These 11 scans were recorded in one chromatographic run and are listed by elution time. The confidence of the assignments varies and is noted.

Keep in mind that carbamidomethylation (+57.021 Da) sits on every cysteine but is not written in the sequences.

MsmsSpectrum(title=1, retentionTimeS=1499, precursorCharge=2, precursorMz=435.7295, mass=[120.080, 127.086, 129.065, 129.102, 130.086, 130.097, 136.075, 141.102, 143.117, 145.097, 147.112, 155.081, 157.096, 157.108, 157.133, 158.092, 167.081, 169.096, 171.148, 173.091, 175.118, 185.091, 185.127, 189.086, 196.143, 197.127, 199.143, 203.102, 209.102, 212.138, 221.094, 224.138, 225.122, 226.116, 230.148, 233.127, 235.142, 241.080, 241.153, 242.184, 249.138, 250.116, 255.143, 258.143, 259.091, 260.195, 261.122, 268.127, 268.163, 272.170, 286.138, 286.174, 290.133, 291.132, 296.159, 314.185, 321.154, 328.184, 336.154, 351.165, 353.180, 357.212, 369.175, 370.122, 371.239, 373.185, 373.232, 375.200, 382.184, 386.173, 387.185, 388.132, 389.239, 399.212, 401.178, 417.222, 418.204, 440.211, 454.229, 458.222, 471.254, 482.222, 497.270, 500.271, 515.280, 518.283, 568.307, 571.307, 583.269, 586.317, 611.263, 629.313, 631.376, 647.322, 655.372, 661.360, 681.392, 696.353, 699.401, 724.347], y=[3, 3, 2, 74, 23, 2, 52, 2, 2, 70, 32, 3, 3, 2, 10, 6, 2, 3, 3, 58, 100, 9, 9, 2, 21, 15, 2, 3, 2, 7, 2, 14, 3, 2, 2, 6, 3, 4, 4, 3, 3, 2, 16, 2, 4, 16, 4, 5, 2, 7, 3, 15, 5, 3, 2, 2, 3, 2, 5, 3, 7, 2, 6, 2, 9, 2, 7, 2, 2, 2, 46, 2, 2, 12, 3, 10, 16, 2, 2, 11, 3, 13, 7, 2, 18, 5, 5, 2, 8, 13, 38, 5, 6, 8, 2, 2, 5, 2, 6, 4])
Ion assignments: y1 (147.112), y2 (260.195), y3 (389.239), y4 (518.283), b3 (353.180), b4 (482.222), b5 (611.263), b6 (724.347), y1-H2O (129.102), y1-NH3 (130.086), y2-H2O (242.184), y4-H2O (500.271), b3-NH3 (336.154), a4 (454.229), a5 (583.269), a6 (696.353)
Proposed sequence: QQ[Ammonia-loss]IEELK - unlikely; QQ[Ammonia-loss]LEELK - unlikely; Q[Ammonia-loss]QIEELK - unlikely; QIQ[Ammonia-loss]EELK - unlikely

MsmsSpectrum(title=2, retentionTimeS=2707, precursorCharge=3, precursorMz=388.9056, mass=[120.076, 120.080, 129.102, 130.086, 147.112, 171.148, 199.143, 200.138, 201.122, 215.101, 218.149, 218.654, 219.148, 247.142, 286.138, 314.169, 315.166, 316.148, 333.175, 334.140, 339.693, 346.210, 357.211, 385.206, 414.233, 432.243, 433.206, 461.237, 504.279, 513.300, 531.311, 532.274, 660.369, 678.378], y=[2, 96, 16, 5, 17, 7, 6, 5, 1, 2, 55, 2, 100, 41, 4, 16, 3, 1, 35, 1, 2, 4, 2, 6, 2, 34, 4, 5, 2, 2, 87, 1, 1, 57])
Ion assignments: y1 (147.112), y1-H2O (129.102), y1-NH3 (130.086)
Proposed sequence: PRPLAELQLK - unlikely

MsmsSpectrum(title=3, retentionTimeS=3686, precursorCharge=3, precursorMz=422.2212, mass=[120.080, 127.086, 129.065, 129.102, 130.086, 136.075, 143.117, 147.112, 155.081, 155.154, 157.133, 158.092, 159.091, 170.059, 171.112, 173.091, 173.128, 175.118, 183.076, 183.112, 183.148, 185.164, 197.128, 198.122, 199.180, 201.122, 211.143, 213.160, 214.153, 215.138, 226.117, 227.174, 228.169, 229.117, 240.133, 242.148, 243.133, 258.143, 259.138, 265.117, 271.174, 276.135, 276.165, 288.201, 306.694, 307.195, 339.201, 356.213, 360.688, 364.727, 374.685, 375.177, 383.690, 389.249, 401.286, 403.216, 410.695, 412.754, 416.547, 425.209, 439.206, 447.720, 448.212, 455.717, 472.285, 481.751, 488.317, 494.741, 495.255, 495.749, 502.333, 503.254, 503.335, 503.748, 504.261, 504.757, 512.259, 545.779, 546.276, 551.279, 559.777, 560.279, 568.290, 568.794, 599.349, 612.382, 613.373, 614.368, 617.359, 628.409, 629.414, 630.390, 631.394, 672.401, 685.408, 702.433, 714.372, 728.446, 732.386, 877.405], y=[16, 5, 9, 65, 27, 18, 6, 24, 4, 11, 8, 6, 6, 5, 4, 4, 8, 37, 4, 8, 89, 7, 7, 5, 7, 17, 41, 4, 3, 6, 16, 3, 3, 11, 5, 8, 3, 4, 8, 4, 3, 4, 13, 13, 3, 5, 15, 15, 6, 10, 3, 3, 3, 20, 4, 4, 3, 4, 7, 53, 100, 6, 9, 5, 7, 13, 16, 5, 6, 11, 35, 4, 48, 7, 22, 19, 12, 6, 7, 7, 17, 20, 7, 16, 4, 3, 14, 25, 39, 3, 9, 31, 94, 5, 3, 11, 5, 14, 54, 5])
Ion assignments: no assignments
Proposed sequence: no peptide assigned

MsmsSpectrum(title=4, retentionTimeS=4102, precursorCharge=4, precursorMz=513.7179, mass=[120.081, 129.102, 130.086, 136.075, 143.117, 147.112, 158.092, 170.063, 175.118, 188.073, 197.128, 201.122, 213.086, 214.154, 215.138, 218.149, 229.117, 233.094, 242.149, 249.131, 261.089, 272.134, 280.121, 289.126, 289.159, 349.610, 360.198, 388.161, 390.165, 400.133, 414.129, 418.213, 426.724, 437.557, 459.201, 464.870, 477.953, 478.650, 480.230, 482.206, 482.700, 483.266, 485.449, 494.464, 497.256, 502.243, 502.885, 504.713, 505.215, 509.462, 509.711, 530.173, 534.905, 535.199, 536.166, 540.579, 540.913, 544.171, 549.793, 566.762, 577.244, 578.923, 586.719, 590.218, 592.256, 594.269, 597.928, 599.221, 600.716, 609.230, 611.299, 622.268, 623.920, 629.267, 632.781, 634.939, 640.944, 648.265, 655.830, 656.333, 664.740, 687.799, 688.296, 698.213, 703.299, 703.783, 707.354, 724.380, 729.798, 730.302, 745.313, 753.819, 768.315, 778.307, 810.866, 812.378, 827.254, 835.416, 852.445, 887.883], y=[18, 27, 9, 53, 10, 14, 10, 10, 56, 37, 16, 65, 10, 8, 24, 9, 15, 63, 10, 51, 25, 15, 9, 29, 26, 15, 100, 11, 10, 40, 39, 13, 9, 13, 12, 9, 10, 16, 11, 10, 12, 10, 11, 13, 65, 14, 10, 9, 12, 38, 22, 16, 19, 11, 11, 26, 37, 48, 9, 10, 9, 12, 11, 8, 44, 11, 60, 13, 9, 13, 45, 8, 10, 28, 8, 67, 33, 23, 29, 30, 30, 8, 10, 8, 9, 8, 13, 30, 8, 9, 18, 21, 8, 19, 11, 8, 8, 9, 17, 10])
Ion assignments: y1 (175.118), y2 (289.159), y3 (360.198), y4 (497.256), y4^2+ (249.131), y5 (611.299), y6 (724.380), y7 (852.445), y7^2+ (426.724), y8^2+ (483.266), y9^2+ (566.762), y11^3+ (464.870), y12^2+ (753.819), y12^3+ (502.885), y13^3+ (540.579), y14^3+ (578.923), y15^3+ (597.928), y16^3+ (640.944), b2 (261.089), y1-NH3 (158.092), y2-NH3 (272.134), y4-NH3 (480.230), y5-NH3 (594.269), y6-NH3 (707.354), y7-NH3 (835.416), y7-NH3^2+ (418.213), y11-H2O^2+ (687.799), y12-NH3^2+ (745.313), y15-NH3^2+ (887.883), a2 (233.094), precursor-NH3^4+ (509.462), DL-CO internal (201.122), IQ-CO internal (214.154), DL internal (229.117), IQ internal (242.149), precursor-NH3^4+ isotope (509.711), y13^3+ isotope (540.913), y11-H2O^2+ isotope (688.296)
Proposed sequence: MEGDLNEMEIQLNHANR with a calcium ion in place of two protons (+37.947 Da); the site is not settled - probable

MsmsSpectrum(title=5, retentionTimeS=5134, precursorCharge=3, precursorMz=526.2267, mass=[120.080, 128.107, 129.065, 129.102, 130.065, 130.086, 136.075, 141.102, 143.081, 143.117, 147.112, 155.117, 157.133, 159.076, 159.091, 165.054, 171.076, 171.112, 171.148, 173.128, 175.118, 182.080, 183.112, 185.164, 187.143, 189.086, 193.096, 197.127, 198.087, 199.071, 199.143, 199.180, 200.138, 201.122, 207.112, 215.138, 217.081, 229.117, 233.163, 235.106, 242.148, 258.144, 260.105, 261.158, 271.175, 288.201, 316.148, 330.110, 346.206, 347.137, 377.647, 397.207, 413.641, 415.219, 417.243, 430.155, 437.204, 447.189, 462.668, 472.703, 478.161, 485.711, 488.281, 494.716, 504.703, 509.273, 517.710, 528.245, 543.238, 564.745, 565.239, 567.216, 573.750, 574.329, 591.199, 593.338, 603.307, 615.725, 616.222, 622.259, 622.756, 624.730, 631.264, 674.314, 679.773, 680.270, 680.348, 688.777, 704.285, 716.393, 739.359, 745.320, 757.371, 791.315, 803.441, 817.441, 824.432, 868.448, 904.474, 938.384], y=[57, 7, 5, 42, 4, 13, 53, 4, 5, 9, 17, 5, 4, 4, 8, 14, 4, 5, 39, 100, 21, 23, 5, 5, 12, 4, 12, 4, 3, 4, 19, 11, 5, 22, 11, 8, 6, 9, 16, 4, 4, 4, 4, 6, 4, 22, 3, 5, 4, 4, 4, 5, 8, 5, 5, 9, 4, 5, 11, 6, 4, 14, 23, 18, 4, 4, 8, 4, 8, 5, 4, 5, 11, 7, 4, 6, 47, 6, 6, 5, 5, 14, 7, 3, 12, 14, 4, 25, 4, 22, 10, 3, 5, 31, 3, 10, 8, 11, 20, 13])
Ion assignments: y1 (147.112), y3 (346.206), y4 (509.273), y9^2+ (573.750), y10^2+ (631.264), y11^2+ (688.777), y12^2+ (745.320), b2 (201.122), b3 (316.148), y1-H2O (129.102), y1-NH3 (130.086), y2-NH3 (258.144), y9-H2O^2+ (564.745), y9-NH3^2+ (565.239), y10-H2O^2+ (622.259), y10-NH3^2+ (622.756), y11-H2O^2+ (679.773), y11-NH3^2+ (680.270), b2-H2O (183.112), a2 (173.128), immonium Y (136.075)
Proposed sequence: SIDDLEDELYAQK with a calcium ion in place of two protons (+37.947 Da); the site is not settled - probable
Taxon: Mus musculus

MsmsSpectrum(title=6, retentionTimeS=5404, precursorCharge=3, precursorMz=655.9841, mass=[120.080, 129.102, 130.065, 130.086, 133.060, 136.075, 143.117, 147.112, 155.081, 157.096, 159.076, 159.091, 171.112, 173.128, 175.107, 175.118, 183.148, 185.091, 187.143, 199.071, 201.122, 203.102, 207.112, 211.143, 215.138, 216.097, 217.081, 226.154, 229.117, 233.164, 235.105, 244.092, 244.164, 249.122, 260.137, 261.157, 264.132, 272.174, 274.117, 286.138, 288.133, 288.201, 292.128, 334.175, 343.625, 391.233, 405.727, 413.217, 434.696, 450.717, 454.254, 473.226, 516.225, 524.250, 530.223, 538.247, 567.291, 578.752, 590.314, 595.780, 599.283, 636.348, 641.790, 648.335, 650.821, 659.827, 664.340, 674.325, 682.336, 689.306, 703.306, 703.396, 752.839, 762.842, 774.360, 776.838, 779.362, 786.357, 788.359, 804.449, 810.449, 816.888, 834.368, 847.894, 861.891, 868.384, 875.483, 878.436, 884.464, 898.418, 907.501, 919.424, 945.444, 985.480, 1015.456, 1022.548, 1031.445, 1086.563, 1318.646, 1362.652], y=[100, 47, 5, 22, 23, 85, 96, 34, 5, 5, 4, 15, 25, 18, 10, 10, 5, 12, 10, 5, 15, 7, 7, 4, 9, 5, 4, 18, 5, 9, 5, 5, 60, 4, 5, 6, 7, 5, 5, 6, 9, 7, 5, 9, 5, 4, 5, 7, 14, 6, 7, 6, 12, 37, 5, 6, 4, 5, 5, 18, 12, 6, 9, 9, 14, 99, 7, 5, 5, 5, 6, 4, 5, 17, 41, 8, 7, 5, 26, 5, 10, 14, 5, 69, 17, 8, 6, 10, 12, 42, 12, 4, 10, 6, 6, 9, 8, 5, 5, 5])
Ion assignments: no assignments
Proposed sequence: no confident match

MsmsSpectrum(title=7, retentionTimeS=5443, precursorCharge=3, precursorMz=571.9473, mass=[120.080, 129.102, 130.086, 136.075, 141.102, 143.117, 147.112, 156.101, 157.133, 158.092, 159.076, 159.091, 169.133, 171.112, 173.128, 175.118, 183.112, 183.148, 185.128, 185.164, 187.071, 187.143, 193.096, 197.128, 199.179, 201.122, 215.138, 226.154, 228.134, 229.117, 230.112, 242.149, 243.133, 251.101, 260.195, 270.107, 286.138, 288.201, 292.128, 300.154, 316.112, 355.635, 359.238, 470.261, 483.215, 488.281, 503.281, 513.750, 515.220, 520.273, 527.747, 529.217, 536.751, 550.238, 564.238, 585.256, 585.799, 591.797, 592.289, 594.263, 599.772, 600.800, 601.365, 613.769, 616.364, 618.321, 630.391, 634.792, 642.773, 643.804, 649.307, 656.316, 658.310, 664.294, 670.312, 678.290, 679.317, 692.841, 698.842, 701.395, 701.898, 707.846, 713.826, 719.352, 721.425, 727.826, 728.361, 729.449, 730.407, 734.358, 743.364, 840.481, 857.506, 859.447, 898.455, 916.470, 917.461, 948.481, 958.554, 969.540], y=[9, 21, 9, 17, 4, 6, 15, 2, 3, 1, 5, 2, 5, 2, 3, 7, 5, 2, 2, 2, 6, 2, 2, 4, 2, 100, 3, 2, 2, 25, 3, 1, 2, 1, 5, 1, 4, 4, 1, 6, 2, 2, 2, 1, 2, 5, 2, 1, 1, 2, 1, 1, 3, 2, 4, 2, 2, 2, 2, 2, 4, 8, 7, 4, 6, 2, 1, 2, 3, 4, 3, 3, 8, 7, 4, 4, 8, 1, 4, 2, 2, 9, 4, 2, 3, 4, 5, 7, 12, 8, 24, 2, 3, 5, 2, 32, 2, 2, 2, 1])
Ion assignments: y1 (147.112), y2 (260.195), y6 (721.425), y12^2+ (658.310), y13^2+ (707.846), y14^2+ (743.364), b2 (229.117), b3 (300.154), y1-H2O (129.102), y1-NH3 (130.086), y12-H2O^2+ (649.307), y13-H2O^2+ (698.842), y14-H2O^2+ (734.358), a2 (201.122), AV-CO internal (143.117), LA-CO internal (157.133), SA internal (159.076), PV-CO internal (169.133), AV internal (171.112), LA internal (185.128), PV internal (197.128), YQ internal (292.128), immonium Y (136.075)
Proposed sequence: DLAVDSASPVYQAVIK + a calcium ion in place of two protons (+37.947 Da) (site open) - possible

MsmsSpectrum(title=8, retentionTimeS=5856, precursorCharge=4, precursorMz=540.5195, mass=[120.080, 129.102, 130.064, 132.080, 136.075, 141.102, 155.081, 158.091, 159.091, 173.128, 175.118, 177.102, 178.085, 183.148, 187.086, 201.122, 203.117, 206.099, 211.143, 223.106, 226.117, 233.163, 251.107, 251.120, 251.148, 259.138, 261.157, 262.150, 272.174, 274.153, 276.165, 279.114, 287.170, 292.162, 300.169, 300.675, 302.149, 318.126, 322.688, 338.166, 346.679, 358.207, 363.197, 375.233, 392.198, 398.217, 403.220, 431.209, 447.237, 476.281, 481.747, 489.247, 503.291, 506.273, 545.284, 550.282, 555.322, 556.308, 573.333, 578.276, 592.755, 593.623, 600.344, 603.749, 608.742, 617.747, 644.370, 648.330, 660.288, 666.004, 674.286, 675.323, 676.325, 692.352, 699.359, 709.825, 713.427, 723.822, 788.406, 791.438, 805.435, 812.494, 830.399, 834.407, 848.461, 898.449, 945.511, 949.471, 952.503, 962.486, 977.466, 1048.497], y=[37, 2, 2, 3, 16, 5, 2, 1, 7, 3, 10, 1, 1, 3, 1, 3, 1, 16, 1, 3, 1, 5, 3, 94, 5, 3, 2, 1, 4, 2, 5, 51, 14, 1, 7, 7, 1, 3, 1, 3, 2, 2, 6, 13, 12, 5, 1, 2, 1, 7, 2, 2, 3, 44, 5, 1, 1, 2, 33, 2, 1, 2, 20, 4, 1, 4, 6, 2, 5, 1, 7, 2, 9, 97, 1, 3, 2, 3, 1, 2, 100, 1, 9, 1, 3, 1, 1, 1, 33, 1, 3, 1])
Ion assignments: y1 (175.118), y2 (276.165), y3 (375.233), y4 (503.291), y5 (600.344), y5^2+ (300.675), y6 (713.427), y7 (812.494), y15^2+ (834.407), y16^2+ (898.449), y1-NH3 (158.091), y2-NH3 (259.138), y3-NH3 (358.207), y5-NH3^2+ (292.162), a2 (223.106), immonium Y (136.075)
Proposed sequence: YSIQNTDSSSLLVIPQVTR + a calcium ion in place of two protons (+37.947 Da) (site open) - possible

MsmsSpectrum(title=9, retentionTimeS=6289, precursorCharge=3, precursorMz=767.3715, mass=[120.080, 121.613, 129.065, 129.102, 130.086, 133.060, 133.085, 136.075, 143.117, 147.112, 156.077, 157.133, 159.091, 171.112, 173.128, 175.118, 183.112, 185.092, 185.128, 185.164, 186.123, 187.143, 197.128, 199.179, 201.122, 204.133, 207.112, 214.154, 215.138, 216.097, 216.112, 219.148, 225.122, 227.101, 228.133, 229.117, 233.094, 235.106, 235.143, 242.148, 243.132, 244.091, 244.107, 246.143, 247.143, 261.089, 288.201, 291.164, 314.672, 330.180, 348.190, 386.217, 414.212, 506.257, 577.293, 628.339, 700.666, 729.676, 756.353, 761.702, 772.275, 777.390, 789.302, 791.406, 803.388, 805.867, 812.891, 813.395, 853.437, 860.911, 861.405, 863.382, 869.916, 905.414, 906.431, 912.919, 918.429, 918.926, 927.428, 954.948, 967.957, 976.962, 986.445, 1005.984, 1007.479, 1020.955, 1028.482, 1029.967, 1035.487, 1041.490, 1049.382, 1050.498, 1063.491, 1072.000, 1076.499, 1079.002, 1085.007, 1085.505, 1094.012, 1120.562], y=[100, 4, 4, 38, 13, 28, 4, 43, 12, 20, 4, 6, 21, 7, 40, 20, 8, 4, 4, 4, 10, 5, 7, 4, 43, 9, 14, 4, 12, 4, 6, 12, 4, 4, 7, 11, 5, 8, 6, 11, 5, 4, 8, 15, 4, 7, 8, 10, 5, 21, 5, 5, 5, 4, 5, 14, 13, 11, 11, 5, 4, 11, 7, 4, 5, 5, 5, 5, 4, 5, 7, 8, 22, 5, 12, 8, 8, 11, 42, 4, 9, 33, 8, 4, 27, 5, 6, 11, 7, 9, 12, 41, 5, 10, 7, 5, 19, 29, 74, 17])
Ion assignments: y1 (147.112), y2 (204.133), y3 (291.164), y5 (506.257), y6 (577.293), y15^2+ (756.353), y16^2+ (812.891), y17^2+ (869.916), y18^2+ (927.428), y19^2+ (976.962), y20^2+ (1050.498), y20^3+ (700.666), y21^2+ (1094.012), y21^3+ (729.676), b2 (201.122), b3 (348.190), y1-H2O (129.102), y1-NH3 (130.086), y2-H2O (186.123), y17-H2O^2+ (860.911), y17-NH3^2+ (861.405), y18-H2O^2+ (918.429), y19-H2O^2+ (967.957), y20-H2O^2+ (1041.490), y21-H2O^2+ (1085.007), y21-NH3^2+ (1085.505), b2-H2O (183.112), b3-H2O (330.180), a2 (173.128), precursor-NH3^3+ (761.702), LG-CO internal (143.117), IA-CO internal (157.133), LG internal (171.112), SP internal (185.092), IA internal (185.128), TL-CO internal (187.143), TL-H2O internal (197.128), SF-CO internal (207.112), LQ-CO internal (214.154), TL internal (215.138), SQ internal (216.097), FV-CO internal (219.148), NI internal (228.133), SF internal (235.106), LQ internal (242.148), FV internal (247.143), immonium F (120.080), y16^2+ isotope (813.395), y18-H2O^2+ isotope (918.926)
Proposed sequence: ISFVDNIATLQLGSPEASQSGK + a calcium ion in place of two protons (+37.947 Da) (site open) - probable
Taxon: Mus musculus

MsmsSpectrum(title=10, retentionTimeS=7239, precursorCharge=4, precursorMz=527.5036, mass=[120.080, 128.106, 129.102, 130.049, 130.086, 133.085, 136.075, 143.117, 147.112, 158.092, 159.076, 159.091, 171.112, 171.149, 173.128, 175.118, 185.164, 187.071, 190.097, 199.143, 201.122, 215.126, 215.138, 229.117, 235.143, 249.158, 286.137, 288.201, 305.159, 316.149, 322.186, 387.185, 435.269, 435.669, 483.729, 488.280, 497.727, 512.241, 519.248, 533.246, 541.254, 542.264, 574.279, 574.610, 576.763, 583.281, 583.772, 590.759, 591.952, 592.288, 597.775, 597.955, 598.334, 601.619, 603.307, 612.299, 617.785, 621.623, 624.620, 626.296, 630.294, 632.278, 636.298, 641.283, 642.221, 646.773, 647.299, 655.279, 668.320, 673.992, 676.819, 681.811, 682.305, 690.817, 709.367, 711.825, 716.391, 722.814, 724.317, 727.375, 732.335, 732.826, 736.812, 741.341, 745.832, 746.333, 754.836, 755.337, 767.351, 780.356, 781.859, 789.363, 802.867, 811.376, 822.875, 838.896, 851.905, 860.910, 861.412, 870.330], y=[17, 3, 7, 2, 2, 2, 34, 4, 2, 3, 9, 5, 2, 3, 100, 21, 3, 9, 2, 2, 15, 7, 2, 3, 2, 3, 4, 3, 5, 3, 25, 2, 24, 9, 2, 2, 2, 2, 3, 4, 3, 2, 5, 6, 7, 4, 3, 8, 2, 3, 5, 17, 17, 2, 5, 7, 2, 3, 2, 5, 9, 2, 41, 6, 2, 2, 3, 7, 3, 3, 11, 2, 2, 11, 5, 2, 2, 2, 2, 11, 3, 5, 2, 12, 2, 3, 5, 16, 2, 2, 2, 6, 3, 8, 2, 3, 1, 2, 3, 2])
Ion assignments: y1 (175.118), y2 (322.186), y3 (435.269), y4 (598.334), y5 (727.375), y12^2+ (754.836), y13^2+ (811.376), y14^2+ (860.910), b2 (201.122), b3 (316.149), b4 (387.185), y1-NH3 (158.092), y2-NH3 (305.159), y5-H2O (709.367), y12-H2O^2+ (745.832), y13-NH3^2+ (802.867), y14-H2O^2+ (851.905), a2 (173.128), AV-CO internal (143.117), DA-CO internal (159.076), AV internal (171.112), DA internal (187.071), IT internal (215.138), LD internal (229.117), DAV internal (286.137), immonium F (120.080), immonium Y (136.075), y14^2+ isotope (861.412)
Proposed sequence: SLDAVITNLTQGEEYLFR + a calcium ion in place of two protons (+37.947 Da) (site open) - probable

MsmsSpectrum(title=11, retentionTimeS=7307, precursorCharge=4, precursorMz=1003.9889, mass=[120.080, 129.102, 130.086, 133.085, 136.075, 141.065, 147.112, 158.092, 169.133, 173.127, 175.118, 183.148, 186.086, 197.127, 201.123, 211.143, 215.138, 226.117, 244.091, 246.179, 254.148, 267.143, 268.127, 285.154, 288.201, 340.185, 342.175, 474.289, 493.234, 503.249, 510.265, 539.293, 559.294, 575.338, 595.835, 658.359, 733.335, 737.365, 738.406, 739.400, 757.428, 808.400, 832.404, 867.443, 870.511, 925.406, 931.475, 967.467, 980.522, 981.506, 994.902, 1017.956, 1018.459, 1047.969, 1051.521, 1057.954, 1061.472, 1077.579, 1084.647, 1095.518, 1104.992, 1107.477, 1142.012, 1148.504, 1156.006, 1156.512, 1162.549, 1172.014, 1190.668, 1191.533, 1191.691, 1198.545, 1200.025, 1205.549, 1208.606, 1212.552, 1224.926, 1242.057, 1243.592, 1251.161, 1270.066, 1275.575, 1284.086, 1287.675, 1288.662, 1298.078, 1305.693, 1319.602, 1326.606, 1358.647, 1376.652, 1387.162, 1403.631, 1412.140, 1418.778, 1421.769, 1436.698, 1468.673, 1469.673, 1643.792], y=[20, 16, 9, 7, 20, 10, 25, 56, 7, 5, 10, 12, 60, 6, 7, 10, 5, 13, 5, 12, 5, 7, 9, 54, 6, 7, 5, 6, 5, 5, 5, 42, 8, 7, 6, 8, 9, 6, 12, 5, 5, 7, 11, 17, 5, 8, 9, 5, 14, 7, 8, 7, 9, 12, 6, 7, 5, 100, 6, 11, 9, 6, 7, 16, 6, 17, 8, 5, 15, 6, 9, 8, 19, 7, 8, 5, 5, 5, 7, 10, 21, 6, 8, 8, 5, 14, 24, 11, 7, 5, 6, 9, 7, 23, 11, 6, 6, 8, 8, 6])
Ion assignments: y1 (147.112), y2 (246.179), y3^2+ (173.127), y4 (474.289), y5 (575.338), y6 (738.406), y7 (867.443), y8 (980.522), y9 (1077.579), y9^2+ (539.293), y10 (1190.668), y10^2+ (595.835), y11 (1305.693), y12 (1418.778), y24^2+ (1358.647), y25^2+ (1387.162), y26^2+ (1436.698), b2 (186.086), b3 (285.154), b4 (342.175), y1-H2O (129.102), y1-NH3 (130.086), y11-H2O (1287.675), y11-NH3 (1288.662), y18-NH3^2+ (981.506), b3-H2O (267.143), b3-NH3 (268.127), b6-H2O (510.265), b9-H2O (808.400), a2 (158.092), PV-CO internal (169.133), PI-CO internal (183.148), PV internal (197.127), PI internal (211.143), IT internal (215.138), VGP internal (254.148), PLE internal (340.185), PLEY internal (503.249), PLEYTE internal (733.335), immonium Y (136.075)
Proposed sequence: NAVGSVSNPSEVVGPITCIDSYGGPVIDLPLEYTEVVK with a potassium ion in place of a proton (+37.956 Da); the site is not settled - possible

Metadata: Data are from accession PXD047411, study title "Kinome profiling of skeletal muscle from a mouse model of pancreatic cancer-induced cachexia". Derived from Mus musculus. Sample details: strain: C57BL/6J; material: quadriceps muscle; extract: multiplexed kinase inhibitor bead enrichment. Proteolysis: trypsin. Mass spectrometer: Q Exactive HF. Fragmentation method: HCD.